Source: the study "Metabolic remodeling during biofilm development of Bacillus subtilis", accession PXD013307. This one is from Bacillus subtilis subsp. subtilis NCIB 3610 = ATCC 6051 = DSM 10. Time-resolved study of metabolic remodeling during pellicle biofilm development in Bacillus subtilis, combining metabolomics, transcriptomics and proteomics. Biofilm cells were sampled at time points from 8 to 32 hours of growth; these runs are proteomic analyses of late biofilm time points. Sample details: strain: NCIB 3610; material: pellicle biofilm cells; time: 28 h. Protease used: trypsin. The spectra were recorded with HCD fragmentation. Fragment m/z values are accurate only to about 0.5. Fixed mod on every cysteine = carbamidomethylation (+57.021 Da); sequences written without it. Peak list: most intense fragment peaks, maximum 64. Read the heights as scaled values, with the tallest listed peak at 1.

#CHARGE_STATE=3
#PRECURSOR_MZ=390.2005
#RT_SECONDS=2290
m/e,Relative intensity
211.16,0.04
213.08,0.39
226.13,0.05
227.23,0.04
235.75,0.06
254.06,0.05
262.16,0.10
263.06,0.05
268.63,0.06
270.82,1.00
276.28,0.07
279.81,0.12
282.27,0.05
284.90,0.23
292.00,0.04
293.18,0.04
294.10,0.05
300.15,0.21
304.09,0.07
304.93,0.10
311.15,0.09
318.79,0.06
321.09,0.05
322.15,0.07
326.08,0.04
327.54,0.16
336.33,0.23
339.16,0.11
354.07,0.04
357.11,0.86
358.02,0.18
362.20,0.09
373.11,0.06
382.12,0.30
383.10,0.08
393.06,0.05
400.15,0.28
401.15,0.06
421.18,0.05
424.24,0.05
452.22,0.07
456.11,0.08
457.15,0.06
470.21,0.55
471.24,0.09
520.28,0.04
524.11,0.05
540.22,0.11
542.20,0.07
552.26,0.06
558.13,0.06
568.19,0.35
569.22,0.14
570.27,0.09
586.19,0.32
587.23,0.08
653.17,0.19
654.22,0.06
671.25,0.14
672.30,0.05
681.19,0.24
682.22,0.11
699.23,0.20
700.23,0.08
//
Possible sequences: {"ENRWILGSGH": "very high, 99%"}
Monoisotopic mass: 1167.5785 Da
Precursor error: +1.0 ppm
Explained intensity: 45%
Organism: Bacillus subtilis
Neutral mass: 1167.580 Da
Order not fixed by the main ion series: N2-R3, G9-H10
Fragment annotation: {"y2+": 213.08, "y3+": 300.15, "y4+": 357.11, "y5+": 470.21, "y5++": 235.75, "y9++": 520.28, "b3+": 400.15, "b4+": 586.19, "b5+": 699.23, "b3-H2O+": 382.12, "b4-H2O+": 568.19, "y4+ M+1": 358.02, "b3+ M+1": 401.15, "y5+ M+1": 471.24, "b4+ M+1": 587.23, "b5+ M+1": 700.23}